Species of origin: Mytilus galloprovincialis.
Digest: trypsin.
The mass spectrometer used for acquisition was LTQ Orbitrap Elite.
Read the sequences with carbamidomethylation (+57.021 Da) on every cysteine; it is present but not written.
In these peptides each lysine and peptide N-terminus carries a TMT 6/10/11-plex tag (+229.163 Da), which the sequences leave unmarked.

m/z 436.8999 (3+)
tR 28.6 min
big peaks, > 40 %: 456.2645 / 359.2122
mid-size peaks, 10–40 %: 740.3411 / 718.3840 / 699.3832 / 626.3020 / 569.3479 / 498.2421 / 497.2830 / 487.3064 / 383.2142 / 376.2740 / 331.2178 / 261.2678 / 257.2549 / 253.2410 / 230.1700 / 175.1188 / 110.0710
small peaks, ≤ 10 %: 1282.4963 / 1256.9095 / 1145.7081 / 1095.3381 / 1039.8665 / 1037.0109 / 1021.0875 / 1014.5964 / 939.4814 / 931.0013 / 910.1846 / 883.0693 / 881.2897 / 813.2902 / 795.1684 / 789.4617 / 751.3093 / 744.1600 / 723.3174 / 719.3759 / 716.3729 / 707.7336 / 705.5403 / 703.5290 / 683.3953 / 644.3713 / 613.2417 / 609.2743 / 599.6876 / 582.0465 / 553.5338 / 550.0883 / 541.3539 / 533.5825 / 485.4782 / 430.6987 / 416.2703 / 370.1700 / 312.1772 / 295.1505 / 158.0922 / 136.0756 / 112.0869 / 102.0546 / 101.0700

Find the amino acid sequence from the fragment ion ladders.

Given a precursor m/z of 436.8999 and a charge of 3+, the neutral mass equals 1307.678 Da.

For the y series, read from the C-terminus and start from water plus a proton (19.018):
y1 175.1188: +156.1010 = R
y2 312.1772: +137.0584 = H
y3 383.2142: +71.0370 = A
y4 498.2421: +115.0279 = D
y5 626.3020: +128.0599 = Q
y6 740.3411: +114.0391 = N
Beyond the last y ion, up to the whole peptide (MH+): 568.34 = an open gap

b-ion series, N-terminus onward, starting at 1.007 (a proton):
b1 359.2122: +358.2049 = E with the terminal +229.16
b2 456.2645: +97.0523 = P
b3 569.3479: +113.0834 = L/I
b4 683.3953: +114.0474 = N

Spectrum assigned to EPINQDAHR (calc. 1307.679 Da). The ladders do not distinguish L from I.

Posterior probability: 0.99
Peak identities: {"101.0700": "Q immonium", "102.0546": "E immonium", "110.0710": "H immonium", "112.0869": "R-NH3 immonium", "158.0922": "y1-NH3", "175.1188": "y1", "230.1700": "tag ion", "295.1505": "y2-NH3", "312.1772": "y2", "331.2178": "a1", "359.2122": "b1", "383.2142": "y3", "456.2645": "b2", "498.2421": "y4", "541.3539": "a3", "569.3479": "b3", "609.2743": "y5-NH3", "626.3020": "y5", "683.3953": "b4", "723.3174": "y6-NH3", "740.3411": "y6"}